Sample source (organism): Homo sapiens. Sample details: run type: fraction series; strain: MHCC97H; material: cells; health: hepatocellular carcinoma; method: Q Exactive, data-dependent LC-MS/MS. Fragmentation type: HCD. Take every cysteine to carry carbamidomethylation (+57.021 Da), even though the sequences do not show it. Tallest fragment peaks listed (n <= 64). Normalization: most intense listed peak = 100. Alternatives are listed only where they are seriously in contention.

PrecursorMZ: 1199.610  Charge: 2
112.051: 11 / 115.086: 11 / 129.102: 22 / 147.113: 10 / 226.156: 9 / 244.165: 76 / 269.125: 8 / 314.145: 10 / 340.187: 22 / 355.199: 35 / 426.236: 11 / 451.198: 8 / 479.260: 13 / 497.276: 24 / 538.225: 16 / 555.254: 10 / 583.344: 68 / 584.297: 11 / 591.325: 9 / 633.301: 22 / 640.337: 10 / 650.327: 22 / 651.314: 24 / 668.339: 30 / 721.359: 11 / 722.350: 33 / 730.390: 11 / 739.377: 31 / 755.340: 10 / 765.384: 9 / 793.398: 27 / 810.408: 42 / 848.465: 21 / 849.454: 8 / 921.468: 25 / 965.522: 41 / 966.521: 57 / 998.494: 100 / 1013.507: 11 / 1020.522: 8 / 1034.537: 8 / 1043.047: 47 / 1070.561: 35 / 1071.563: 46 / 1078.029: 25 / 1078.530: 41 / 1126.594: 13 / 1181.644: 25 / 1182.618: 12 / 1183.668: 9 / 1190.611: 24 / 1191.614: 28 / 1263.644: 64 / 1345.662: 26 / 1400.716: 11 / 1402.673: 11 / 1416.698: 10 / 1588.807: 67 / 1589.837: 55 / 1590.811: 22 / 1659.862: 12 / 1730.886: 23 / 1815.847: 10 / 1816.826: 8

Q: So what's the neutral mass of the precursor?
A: The expression (m/z − 1.00728) × 2 evaluates to 2397.205 Da.

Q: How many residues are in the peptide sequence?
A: Its length is 24 residues.

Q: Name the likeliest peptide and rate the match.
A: AAGNPGSLAAPIDHKPCSAPLEPK
Probability correct: 0.99

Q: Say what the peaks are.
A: a2 115.086, y1-H2O 129.102, y1 147.113, y2-H2O 226.156, y2 244.165, int(GNP) 269.125, b4 314.145, int(PLE) 340.187, y3-H2O 355.199, int(PGSLA) 426.236, b6-NH3 451.198, b7-NH3 538.225, b7 555.254, y5 583.344, int(PIDHK) 591.325, a8 640.337, b8-H2O 650.327, b8-NH3 651.314, b8 668.339, b9-H2O 721.359, b9-NH3 722.350, b9 739.377, b10-NH3 793.398, b10 810.408, y9 998.494, b21++ 1013.507, y20-NH3++ 1034.537, y20++ 1043.047, b22++ 1078.029, b22++ 13C 1078.530, y10 1126.594, prec-H2O++ 1190.611, y11 1263.644, b15 1400.716, y14 1588.807, y15 1659.862, y16 1730.886, b19 1815.847

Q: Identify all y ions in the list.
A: y1, y2, y5, y9, y10, y11, y14, y15, y16 and y20.

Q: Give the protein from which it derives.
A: Mediator of DNA damage checkpoint protein 1 (MDC1, Q14676), residues 1726 to 1749.